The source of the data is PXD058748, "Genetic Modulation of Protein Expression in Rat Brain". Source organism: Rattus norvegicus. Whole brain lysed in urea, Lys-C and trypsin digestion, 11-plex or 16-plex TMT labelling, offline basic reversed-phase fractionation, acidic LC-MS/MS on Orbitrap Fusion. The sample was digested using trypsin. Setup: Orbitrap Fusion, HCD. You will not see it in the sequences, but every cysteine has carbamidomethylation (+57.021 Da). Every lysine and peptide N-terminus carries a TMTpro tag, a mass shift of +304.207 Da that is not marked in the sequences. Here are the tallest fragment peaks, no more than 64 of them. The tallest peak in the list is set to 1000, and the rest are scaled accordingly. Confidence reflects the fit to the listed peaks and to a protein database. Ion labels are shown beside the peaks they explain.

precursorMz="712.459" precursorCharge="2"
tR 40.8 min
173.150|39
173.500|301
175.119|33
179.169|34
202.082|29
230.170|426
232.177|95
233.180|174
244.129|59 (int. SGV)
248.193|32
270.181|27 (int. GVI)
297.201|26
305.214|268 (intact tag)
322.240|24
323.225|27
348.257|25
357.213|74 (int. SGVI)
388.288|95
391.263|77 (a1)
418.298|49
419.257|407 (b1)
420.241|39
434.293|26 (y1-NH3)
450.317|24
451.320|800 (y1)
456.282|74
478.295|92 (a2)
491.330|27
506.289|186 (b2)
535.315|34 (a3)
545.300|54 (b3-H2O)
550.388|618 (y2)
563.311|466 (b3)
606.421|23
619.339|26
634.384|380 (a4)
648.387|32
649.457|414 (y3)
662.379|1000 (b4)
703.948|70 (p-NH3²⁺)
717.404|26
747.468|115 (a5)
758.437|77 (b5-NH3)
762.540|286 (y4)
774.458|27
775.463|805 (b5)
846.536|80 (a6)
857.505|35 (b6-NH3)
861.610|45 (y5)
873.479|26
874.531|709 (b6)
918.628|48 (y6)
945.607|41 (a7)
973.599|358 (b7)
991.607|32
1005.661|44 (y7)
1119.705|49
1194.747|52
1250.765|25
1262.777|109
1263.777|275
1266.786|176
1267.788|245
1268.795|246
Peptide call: NSGVIVVK (near certain, 99%)
PTMs: only the fixed ones | Calculated monoisotopic mass: 1422.9055 Da | Share of listed intensity explained: 72% | Backbone bonds with an ion: 7 of 7 | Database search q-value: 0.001 | Protein's organism: Rattus norvegicus | Order not fixed by the main ion series: none